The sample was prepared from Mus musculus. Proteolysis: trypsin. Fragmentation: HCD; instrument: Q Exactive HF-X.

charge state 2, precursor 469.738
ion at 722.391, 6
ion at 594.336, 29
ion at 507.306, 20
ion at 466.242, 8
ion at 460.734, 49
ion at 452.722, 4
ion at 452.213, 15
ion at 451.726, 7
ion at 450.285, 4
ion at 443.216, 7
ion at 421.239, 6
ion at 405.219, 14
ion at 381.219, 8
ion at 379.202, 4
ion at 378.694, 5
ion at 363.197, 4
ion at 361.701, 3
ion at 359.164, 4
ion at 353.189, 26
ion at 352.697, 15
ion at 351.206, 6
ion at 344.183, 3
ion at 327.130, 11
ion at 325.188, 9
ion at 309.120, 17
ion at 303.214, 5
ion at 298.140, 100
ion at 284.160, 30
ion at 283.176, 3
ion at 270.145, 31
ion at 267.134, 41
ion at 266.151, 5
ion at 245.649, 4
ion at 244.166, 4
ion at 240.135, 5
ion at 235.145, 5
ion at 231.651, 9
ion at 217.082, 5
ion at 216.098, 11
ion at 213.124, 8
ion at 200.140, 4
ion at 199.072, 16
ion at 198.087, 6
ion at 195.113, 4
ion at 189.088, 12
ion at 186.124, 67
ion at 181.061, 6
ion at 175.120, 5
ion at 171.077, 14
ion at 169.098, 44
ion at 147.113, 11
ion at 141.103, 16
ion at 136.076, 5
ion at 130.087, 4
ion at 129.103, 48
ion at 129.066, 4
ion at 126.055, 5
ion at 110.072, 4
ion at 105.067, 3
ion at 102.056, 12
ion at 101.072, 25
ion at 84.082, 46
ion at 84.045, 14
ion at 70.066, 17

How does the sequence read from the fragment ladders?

Since the precursor at m/z 469.738 has charge 2+, its neutral mass is 937.461 Da.

Stepping through the y ions from the C-terminus, beginning from water plus a proton (19.018):
y1 147.113: +128.095 = K
y2 303.214: +156.101 = R
y3 450.285: +147.071 = F
y4 507.306: +57.021 = G
y5 594.336: +87.030 = S
y6 722.391: +128.055 = Q
The last y ion falls 216.08 short of MH+, which corresponds to a gap that could be C + L/I, or D + T, or E + S

Sequence with mass gaps: [216.08]QSGFRK.

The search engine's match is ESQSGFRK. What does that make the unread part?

ES weighs 216.075, for the gap of 216.08.
Whole peptide: calculated 937.462 Da, measured 937.461.

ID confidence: 99%
Annotated peaks: p-H2O++ = 460.734; y1-H2O = 129.103; imm. K-NH3 = 84.082; y5 = 594.336; y6-NH3++ = 353.189; imm. Q = 101.072; y4 = 507.306; b2-H2O = 199.072; y6-H2O++ = 352.697; imm. E-H2O = 84.045; y7++ = 405.219; a1 = 102.056; a2 = 189.088; y1 = 147.113; b3-H2O = 327.130; y6 = 722.391; b2 = 217.082; y2 = 303.214; y1-NH3 = 130.087; y3 = 450.285; y6++ = 361.701